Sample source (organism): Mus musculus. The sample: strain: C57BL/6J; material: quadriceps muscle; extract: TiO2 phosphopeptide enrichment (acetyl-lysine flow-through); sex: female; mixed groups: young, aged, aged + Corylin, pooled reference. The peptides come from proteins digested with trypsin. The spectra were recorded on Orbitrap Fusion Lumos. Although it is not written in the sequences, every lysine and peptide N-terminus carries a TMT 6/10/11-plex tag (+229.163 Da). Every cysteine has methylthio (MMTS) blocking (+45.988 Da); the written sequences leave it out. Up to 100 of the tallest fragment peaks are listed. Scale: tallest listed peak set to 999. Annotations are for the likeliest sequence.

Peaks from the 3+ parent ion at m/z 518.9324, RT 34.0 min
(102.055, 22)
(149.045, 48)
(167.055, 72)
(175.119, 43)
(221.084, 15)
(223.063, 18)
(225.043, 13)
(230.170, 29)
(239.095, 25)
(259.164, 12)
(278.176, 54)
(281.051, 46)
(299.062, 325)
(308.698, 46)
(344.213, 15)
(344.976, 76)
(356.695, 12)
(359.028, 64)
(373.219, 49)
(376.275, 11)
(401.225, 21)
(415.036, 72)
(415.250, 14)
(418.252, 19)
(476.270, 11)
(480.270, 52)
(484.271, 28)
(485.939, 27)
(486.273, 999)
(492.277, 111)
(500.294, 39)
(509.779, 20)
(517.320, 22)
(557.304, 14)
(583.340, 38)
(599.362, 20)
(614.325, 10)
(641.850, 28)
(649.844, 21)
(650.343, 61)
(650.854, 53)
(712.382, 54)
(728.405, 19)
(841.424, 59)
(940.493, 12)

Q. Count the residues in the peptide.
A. 11 residues.

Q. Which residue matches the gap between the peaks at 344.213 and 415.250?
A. The peaks are 71.037 apart, matching alanine (A) with residue mass 71.037.

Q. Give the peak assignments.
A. 175.119: y1, 418.252: y3, 517.320: y4, 259.164: y4²⁺, 308.698: y5²⁺, 373.219: y6²⁺, 344.213: b1, 415.250: b2, 401.225: y3-NH3, 500.294: y4-NH3, 599.362: y5-NH3, 728.405: y6-NH3, 557.304: y10-H3PO4²⁺, 484.271: b3-H3PO4, 583.340: b4-H3PO4, 712.382: b5-H3PO4, 841.424: b6-H3PO4, 940.493: b7-H3PO4, 641.850: b10-H3PO4²⁺, 486.273: precursor-H3PO4³⁺, 102.055: immonium E, 230.170: whole tag

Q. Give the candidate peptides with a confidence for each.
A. NAS(+79.97)VEEVVSRR
How sure: near certain